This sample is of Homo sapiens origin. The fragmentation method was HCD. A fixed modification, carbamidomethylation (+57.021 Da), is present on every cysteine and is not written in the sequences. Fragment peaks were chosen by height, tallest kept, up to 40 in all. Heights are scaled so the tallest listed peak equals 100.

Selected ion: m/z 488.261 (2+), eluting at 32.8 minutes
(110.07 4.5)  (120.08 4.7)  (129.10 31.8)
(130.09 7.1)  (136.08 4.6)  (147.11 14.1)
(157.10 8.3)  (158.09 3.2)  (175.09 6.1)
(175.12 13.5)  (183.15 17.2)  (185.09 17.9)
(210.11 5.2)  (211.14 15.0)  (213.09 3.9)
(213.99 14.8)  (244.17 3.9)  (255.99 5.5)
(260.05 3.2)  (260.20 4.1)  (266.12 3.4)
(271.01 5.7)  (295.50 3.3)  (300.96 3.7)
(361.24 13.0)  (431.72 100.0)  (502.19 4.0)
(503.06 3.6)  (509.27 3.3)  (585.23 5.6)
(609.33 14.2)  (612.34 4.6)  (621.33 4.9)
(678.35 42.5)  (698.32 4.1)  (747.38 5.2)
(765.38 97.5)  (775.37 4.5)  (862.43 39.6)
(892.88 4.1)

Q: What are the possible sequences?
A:
* IPSGMETLK (99%)

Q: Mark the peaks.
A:
y1-H2O 129.10
y1-NH3 130.09
y1 147.11
int. PS-CO 157.10
a2 183.15
int. PS 185.09
b2 211.14
y2 260.20
y3 361.24
y8 2+ 431.72
int. PSGME 502.19
y5 621.33
y6 678.35
b7-H2O 698.32
y7 765.38
y8 862.43